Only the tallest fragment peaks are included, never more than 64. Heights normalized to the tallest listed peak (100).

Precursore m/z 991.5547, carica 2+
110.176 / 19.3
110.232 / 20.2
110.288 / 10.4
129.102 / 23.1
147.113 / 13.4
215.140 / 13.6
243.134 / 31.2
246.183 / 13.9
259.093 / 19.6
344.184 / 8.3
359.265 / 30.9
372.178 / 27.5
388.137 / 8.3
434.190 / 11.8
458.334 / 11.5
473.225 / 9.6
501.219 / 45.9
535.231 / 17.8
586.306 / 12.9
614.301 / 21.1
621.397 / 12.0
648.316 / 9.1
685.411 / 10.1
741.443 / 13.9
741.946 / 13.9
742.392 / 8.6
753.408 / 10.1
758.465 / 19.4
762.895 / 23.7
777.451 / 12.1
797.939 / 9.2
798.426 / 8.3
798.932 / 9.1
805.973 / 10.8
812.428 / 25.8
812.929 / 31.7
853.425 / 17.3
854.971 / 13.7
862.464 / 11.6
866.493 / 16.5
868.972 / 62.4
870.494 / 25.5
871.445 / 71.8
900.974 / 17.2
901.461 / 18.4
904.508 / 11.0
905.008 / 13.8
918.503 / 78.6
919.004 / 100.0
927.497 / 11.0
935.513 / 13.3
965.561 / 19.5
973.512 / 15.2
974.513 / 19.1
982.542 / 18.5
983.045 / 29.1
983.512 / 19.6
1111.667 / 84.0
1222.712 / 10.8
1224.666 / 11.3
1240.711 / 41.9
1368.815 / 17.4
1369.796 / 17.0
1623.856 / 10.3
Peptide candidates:
- IEEELKEPQKHYVLVK [99%]
Monoisotopic mass: 1981.0884 Da
Precursor mass error: +3.2 ppm
Protein match: Conserved hypothetical archaeal protein (MMP0091, Q6M127)
Taxon: Methanococcus maripaludis
Precursor neutral mass: 1981.095 Da
Order not shown by the fragments: I1-E2, P8-K10
Peak annotations: 129.102 is y_1-H2O, 147.113 is y_1, 215.140 is a_2, 243.134 is b_2, 246.183 is y_2, 259.093 is EE internal, 344.184 is a_3, 359.265 is y_3, 372.178 is b_3, 388.137 is EEE internal, 458.334 is y_4, 473.225 is a_4, 501.219 is b_4, 614.301 is b_5, 621.397 is y_5, 741.443 is y_12++, 741.946 is y_12++ 13C, 742.392 is b_6, 753.408 is PQKHYV internal, 758.465 is y_6, 762.895 is b_12++, 805.973 is y_13++, 812.428 is b_13++, 812.929 is b_13++ 13C, 853.425 is b_7-H2O, 868.972 is b_14++, 870.494 is y_14++, 871.445 is b_7, 918.503 is b_15++, 919.004 is b_15++ 13C, 982.542 is precursor-H2O++, 983.045 is precursor-NH3++, 1111.667 is y_9, 1222.712 is y_10-H2O, 1224.666 is b_10, 1240.711 is y_10, 1368.815 is y_11, 1623.856 is b_13

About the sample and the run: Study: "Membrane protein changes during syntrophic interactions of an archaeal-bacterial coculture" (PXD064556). Organisms in this study: Nitratidesulfovibrio vulgaris str. Hildenborough and Methanococcus maripaludis S2. Experimental condition: treatment: monoculture; material: whole cells; medium: CCMA medium, anaerobic, 37 °C; time: stationary phase. Enzyme: trypsin. For these measurements the instrument was Orbitrap Exploris 480 and fragmentation was done by HCD.